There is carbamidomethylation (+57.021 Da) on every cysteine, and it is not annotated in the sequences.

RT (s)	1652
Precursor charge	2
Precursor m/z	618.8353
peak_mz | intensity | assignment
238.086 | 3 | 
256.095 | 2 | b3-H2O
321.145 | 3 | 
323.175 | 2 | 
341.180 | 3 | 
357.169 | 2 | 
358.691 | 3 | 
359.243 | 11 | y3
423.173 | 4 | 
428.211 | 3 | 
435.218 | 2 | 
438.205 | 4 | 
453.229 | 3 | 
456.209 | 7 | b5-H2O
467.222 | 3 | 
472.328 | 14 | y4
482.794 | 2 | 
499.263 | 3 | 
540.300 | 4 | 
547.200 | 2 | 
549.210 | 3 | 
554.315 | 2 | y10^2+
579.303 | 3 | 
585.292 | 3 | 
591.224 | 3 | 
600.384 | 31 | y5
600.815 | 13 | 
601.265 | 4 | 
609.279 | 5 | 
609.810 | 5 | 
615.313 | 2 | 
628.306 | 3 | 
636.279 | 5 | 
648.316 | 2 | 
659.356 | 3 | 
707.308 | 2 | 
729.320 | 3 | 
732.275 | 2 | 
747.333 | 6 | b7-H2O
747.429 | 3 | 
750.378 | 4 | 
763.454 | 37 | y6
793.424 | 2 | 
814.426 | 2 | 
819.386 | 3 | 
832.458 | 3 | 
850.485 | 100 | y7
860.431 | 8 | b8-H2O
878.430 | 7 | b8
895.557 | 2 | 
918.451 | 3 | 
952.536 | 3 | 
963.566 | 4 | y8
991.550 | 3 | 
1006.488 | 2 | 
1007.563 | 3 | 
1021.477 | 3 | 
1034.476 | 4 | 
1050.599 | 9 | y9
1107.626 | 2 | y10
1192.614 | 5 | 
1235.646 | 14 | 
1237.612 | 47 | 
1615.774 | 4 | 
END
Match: EGSLSYQLLAR [secure, 99%]
Calculated mass: 1235.6510 Da
Mass error: +4.1 ppm
Share of listed intensity explained: 52%
Cleavages seen: 8 of 10
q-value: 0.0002
Neutral mass: 1235.656 Da
Order not shown by the fragments: L9-R11

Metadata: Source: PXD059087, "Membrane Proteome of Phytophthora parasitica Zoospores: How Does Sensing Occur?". Organism: Phytophthora nicotianae. Enzyme used for proteolysis: trypsin. Mass spectrometer used: timsTOF Pro.